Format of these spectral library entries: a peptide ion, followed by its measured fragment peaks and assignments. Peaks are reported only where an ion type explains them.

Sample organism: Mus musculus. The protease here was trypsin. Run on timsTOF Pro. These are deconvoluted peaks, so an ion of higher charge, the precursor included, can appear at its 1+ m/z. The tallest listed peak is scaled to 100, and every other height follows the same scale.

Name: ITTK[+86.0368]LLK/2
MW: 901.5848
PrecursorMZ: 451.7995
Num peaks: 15
298.176 1 b3-H2O
373.284 2 y3
395.255 1 y6^2+
530.322 1 b4
587.416 8 y4
615.407 1 a5
625.389 2 b5-H2O
643.405 5 b5
670.446 3 y5-H2O
688.460 91 y5
738.466 1 b6-H2O
756.480 2 b6
771.494 2 y6-H2O
789.507 100 y6
902.592 96 p
Confidence in the match: 90%

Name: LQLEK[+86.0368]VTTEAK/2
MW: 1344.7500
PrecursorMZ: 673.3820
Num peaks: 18
242.149 4 b2
355.233 3 b3
448.240 3 y4
457.264 2 LEK[+86.0368] internal
484.274 4 b4
549.287 8 y5
556.330 1 LEK[+86.0368]V internal
648.354 8 y6
698.406 3 b5
797.477 4 b6
862.486 11 y7
991.529 16 y8
1086.607 2 y9-H2O
1104.615 37 y9
1214.659 5 y10-H2O
1215.642 1 y10-NH3
1232.674 9 y10
1345.754 100 p
Confidence in the match: 90%

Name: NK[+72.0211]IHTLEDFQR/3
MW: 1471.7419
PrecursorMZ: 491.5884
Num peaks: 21
315.165 6 b2
352.197 2 IHT internal
450.244 7 y3
454.749 1 b7^2+
565.272 16 y4
565.307 2 b4
666.358 5 b5
670.846 2 y10-H2O^2+
676.307 3 y5-H2O
694.317 20 y5
779.441 4 b6
807.400 6 y6
890.436 2 y7-H2O
908.452 3 y7
909.451 4 y7 isotope
1027.502 2 y8-H2O
1045.505 7 y8
1140.582 18 y9-H2O
1158.591 39 y9
1358.708 21 y10
1472.749 100 p
Confidence in the match: 90%

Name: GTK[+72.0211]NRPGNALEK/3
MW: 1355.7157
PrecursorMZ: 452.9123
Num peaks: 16
341.182 2 b3-H2O
359.191 1 b3
400.222 4 y10^3+
574.317 2 y5
596.806 1 b11-H2O^2+
728.393 9 y7
884.491 3 y8
897.441 1 b8
968.487 2 b9
998.537 28 y9
1081.587 1 b10
1180.641 1 y10-H2O
1198.651 64 y10
1210.620 3 b11
1299.703 8 y11
1356.720 100 p
Confidence in the match: 90%